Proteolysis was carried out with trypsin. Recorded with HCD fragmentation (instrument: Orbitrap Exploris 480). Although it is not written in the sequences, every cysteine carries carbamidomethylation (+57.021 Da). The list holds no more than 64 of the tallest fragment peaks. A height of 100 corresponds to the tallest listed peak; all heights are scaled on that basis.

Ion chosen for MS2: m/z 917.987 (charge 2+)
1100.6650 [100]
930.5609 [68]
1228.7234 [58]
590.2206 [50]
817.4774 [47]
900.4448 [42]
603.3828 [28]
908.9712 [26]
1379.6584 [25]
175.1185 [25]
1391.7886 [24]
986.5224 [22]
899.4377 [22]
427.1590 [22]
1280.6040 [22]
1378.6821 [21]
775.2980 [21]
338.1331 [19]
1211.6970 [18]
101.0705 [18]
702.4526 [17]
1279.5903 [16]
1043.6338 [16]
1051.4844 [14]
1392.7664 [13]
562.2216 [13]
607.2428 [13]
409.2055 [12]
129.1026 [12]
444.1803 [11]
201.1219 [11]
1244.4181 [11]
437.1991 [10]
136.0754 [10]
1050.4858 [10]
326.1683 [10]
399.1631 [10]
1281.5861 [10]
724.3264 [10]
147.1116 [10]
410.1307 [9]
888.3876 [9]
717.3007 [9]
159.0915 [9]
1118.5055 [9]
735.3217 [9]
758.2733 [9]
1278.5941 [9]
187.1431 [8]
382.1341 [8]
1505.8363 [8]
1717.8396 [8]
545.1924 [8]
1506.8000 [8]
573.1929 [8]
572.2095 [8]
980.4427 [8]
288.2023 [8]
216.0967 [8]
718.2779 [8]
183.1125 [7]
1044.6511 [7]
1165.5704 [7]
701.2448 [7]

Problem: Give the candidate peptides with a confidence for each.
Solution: QSNNYQGIIDVTTIIR [99%]

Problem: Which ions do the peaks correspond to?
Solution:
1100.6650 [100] y10
930.5609 [68] y8
1228.7234 [58] y11
590.2206 [50] b5-NH3
817.4774 [47] y7
900.4448 [42] none
603.3828 [28] y5
908.9712 [26] prec-H2O²⁺
1379.6584 [25] none
175.1185 [25] y1
1391.7886 [24] y12
986.5224 [22] none
899.4377 [22] none
427.1590 [22] b4-NH3
1280.6040 [22] none
1378.6821 [21] none
775.2980 [21] b7-NH3
338.1331 [19] none
1211.6970 [18] y11-NH3
101.0705 [18] a1
702.4526 [17] y6
1279.5903 [16] none
1043.6338 [16] y9
1051.4844 [14] none
1392.7664 [13] none
562.2216 [13] none
607.2428 [13] b5
409.2055 [12] none
129.1026 [12] none
444.1803 [11] b4
201.1219 [11] VT internal
1244.4181 [11] none
437.1991 [10] none
136.0754 [10] imm. Y
1050.4858 [10] none
326.1683 [10] none
399.1631 [10] none
1281.5861 [10] none
724.3264 [10] none
147.1116 [10] none
410.1307 [9] none
888.3876 [9] b8-NH3
717.3007 [9] b6-H2O
159.0915 [9] none
1118.5055 [9] none
735.3217 [9] none
758.2733 [9] none
1278.5941 [9] none
187.1431 [8] none
382.1341 [8] none
1505.8363 [8] y13
1717.8396 [8] none
545.1924 [8] none
1506.8000 [8] none
573.1929 [8] none
572.2095 [8] none
980.4427 [8] none
288.2023 [8] y2
216.0967 [8] b2
718.2779 [8] b6-NH3
183.1125 [7] VT-H2O internal
1044.6511 [7] none
1165.5704 [7] none
701.2448 [7] none

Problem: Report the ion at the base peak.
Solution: m/z 1100.6650 represents y10, namely the last 10 residues (GIIDVTTIIR), charge 1+.

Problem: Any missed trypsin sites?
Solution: No.

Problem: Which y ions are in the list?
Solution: y1, y2, y5, y6, y7, y8, y9, y10, y11, y12 and y13.

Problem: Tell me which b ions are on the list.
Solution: b2, b4 and b5.